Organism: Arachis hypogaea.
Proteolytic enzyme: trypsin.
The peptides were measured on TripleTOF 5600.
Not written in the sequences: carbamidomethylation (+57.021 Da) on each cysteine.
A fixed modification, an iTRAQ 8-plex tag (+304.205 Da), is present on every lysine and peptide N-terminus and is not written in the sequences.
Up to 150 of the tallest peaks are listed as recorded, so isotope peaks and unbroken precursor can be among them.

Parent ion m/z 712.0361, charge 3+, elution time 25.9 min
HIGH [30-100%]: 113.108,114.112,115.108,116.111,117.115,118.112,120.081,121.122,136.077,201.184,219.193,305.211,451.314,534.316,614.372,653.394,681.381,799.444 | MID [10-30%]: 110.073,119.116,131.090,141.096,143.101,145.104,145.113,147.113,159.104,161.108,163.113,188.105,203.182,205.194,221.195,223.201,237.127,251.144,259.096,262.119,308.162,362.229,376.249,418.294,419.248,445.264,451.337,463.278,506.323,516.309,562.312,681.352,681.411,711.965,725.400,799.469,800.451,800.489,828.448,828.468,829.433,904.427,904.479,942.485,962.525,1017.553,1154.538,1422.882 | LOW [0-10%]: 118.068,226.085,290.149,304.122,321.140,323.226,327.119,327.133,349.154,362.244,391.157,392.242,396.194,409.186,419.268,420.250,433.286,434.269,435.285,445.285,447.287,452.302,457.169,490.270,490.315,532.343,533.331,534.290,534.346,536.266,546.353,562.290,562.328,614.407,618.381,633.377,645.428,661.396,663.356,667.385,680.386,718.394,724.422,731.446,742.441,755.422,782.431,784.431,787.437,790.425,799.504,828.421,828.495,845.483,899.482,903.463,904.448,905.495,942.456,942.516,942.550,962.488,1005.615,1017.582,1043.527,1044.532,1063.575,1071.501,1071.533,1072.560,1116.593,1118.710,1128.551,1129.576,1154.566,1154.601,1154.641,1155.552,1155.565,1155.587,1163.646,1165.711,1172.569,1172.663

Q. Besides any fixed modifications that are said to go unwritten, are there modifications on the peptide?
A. The answer is no.

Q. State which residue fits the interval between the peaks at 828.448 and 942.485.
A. The step is 114.037; asparagine (N) has residue mass 114.043 and matches it.

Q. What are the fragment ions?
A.
451.314 y1
614.372 y2
742.441 y3
799.469 y4
962.525 y5
1063.575 y6
362.229 b1
463.278 b2
534.316 b3
681.381 b4
828.448 b5
942.485 b6
1071.533 b7
1172.569 b8
724.422 y3-H2O
725.400 y3-NH3
782.431 y4-NH3
445.264 b2-H2O
516.309 b3-H2O
1154.566 b8-H2O
435.285 a2
506.323 a3
800.451 a5
391.157 int FNE
409.186 int FFN
136.077 imm Y
305.211 cleaved tag
113.108 reporter ion
114.112 reporter ion
115.108 reporter ion
116.111 reporter ion
117.115 reporter ion
118.112 reporter ion
119.116 reporter ion
121.122 reporter ion

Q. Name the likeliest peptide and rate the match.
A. GTAFFNETYGQYK (99%)

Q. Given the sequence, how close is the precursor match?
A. With a calculated m/z of 712.0404, the error comes to -6.0 ppm.

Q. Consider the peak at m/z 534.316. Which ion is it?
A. It is b3 at m/z 534.316: the first 3 residues (GTA), charge 1+.

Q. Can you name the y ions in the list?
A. y1, y2, y3, y4, y5 and y6.